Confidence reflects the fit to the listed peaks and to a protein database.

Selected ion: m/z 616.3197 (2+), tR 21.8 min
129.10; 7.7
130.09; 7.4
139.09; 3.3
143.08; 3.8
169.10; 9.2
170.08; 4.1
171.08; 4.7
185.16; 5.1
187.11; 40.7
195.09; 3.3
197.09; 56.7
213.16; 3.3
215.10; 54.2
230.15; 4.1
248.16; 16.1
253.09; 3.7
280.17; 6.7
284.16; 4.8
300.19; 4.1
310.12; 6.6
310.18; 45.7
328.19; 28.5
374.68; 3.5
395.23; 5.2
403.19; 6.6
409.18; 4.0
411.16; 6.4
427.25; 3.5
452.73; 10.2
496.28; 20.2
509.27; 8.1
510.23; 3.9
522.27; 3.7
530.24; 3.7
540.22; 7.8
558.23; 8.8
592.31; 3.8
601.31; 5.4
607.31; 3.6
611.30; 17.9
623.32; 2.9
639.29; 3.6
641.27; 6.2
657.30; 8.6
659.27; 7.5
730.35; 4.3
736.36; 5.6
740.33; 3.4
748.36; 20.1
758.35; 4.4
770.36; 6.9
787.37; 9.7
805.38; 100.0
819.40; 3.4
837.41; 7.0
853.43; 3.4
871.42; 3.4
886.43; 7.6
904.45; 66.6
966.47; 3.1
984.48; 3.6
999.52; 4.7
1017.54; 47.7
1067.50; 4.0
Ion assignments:
| m/z | ion |
|---|---|
| 129.10 | y1-H2O |
| 130.09 | y1-NH3 |
| 185.16 | internal LV-CO |
| 187.11 | a2 |
| 195.09 | internal GH |
| 197.09 | b2-H2O |
| 213.16 | internal LV |
| 215.10 | b2 |
| 230.15 | y2-H2O |
| 248.16 | y2 |
| 253.09 | internal HD |
| 300.19 | a3 |
| 310.12 | internal GHD |
| 310.18 | b3-H2O |
| 328.19 | b3 |
| 374.68 | y6²⁺ |
| 395.23 | y3 |
| 403.19 | y7²⁺ |
| 409.18 | internal VGHD |
| 411.16 | internal GHDT |
| 427.25 | b4 |
| 452.73 | y8²⁺ |
| 496.28 | y4 |
| 509.27 | y9²⁺ |
| 607.31 | p-H2O²⁺ |
| 611.30 | y5 |
| 730.35 | y6-H2O |
| 736.36 | b7 |
| 748.36 | y6 |
| 787.37 | y7-H2O |
| 805.38 | y7 |
| 819.40 | b8-H2O |
| 837.41 | b8 |
| 886.43 | y8-H2O |
| 904.45 | y8 |
| 966.47 | b9-H2O |
| 984.48 | b9 |
| 999.52 | y9-H2O |
| 1017.54 | y9 |
Assignment: (+26)-STLVGHDTFTK
Conf.: high
Lower-ranked matches: n/a
Calculated mass: 1230.6245 Da | Share of listed intensity explained: 84% | Taxon: Streptomyces avidinii

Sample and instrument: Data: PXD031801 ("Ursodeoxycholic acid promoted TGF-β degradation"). Sample species: Mus musculus. Protein cleavage by trypsin. Acquisition: HCD on Orbitrap Fusion Lumos.